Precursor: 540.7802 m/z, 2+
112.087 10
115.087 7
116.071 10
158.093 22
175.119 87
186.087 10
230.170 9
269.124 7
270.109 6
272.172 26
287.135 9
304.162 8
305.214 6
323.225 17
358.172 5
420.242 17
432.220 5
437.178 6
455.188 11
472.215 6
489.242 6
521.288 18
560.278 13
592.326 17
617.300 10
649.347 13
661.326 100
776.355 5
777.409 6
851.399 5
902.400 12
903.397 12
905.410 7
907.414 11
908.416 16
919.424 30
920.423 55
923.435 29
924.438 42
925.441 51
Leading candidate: (+304.21)-DTAGQER
Confidence in the match: 99%
Also possible: n/a
Modified residues: a TMTpro tag on the N-terminus; Molecular formula: C37[13C]7H74N12[15N]2O17; Cleavages seen: 6 of 6; Peptide ends: one end was not made by the enzyme; Residues whose order the peaks leave open: none
Ions assigned:
| m/z | ion |
|---|---|
| 112.087 | immonium R-NH3 |
| 158.093 | y1-NH3 |
| 175.119 | y1 |
| 186.087 | int GQ |
| 287.135 | y2-NH3 |
| 304.162 | y2 |
| 305.214 | cleaved tag |
| 358.172 | int TAGQ |
| 420.242 | b1 |
| 432.220 | y3 |
| 472.215 | y4-NH3 |
| 489.242 | y4 |
| 521.288 | b2 |
| 560.278 | y5 |
| 592.326 | b3 |
| 649.347 | b4 |
| 661.326 | y6 |
| 777.409 | b5 |

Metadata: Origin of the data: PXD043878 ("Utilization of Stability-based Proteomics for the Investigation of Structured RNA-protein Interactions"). In terms of species, the sample is from Homo sapiens. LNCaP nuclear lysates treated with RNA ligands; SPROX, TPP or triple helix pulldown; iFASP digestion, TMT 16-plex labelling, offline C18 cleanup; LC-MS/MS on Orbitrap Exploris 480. Sample conditions: strain: LNCaP; material: nuclear lysate. The enzyme used for digestion was trypsin. The spectra come from Orbitrap Exploris 480, and fragmentation was by HCD.